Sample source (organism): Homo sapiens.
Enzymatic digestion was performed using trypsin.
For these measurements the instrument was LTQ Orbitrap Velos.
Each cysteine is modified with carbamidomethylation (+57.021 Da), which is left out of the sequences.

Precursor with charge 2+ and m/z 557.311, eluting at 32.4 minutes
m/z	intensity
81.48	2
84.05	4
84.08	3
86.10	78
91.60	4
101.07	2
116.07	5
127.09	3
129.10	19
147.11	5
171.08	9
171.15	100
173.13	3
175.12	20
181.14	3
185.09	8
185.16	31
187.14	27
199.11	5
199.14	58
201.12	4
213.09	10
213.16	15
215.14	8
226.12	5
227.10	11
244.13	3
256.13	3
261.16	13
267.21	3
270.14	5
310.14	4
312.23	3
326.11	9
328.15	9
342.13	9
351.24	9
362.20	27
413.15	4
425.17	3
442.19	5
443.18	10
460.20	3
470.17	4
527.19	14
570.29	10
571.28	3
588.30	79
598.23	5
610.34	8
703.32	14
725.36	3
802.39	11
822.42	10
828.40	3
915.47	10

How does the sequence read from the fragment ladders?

The precursor has m/z 557.311 and charge 2+, which gives a neutral mass of 1112.607 Da.

With water plus a proton (19.018) as the starting point, the y ladder from the C-terminus reads:
y1 147.11: +128.09 = K
y2 261.16: +114.05 = N
y3 362.20: +101.04 = T
y5 588.30: +226.10 = a gap (could be E + P, in either order)
y6 703.32: +115.02 = D
y7 802.39: +99.07 = V
y8 915.47: +113.08 = L/I
Delta mass, final y ion to intact peptide (MH+): 198.14 = a mass that would fit V + V

b series, reading in from the N-terminus, initial value a proton (1.007):
b2 199.14: +198.13 = a mass that would fit V + V
b3 312.23: +113.09 = L/I

From these steps alone: (198.13 Da)LVD(226.10 Da)TNK. Mass does not tell L from I, so L stands for either.

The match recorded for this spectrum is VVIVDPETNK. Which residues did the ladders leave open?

The gap of 198.13 is VV, calculated 198.137.
The gap of 226.10 is PE, calculated 226.095.
Peptide mass: 1112.608 Da (calculated).

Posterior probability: 99%
Interpreted peaks: y1 (147.11) | y2 (261.16) | y3 (362.20) | y5 (588.30) | y6 (703.32) | y7 (802.39) | y8 (915.47) | b2 (199.14) | b3 (312.23) | y1-H2O (129.10) | y2-NH3 (244.13) | y5-H2O (570.29) | a2 (171.15) | int. DP-CO (185.09) | int. VI-CO (185.16) | int. PE-CO (199.11) | int. DP (213.09) | int. VI (213.16) | int. PE (227.10) | int. PET-H2O (310.14) | int. PET (328.15) | int. DPE (342.13) | int. PETN (442.19) | int. DPET (443.18) | immonium E-H2O (84.05) | immonium K-NH3 (84.08) | immonium L/I (86.10)